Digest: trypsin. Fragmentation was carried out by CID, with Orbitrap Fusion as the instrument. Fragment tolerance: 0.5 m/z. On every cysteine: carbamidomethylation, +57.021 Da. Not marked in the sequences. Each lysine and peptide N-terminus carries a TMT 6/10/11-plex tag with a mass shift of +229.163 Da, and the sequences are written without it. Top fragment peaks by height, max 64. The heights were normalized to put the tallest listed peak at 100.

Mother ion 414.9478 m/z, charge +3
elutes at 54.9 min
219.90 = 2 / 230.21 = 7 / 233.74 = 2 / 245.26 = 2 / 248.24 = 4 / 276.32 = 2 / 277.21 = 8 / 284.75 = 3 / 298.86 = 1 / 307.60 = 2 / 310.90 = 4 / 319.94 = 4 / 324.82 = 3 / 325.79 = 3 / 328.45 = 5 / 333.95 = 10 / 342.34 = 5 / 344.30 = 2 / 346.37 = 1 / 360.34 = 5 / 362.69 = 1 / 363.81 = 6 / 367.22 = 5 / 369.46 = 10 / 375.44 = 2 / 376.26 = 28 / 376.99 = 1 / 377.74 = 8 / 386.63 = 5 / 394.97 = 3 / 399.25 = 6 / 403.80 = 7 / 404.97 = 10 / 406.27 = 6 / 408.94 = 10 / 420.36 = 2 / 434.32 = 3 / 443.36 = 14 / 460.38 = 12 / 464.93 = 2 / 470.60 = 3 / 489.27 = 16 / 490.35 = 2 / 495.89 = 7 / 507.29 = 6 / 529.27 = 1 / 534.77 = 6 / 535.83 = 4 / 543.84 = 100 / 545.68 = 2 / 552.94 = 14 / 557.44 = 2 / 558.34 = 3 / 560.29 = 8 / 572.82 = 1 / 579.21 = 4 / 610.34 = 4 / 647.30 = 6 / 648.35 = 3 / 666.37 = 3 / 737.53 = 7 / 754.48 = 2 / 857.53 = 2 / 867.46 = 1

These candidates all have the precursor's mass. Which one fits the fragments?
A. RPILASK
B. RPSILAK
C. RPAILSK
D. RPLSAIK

RPLSAIK, choice D.

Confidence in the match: 95%
Marked peaks:
342.34 → b4^2+
376.26 → y1
377.74 → b5^2+
408.94 → p-H2O^3+
434.32 → b6^2+
489.27 → y2
490.35 → y2 isotope
560.29 → y3
647.30 → y4
648.35 → y4 isotope
857.53 → y6
867.46 → b6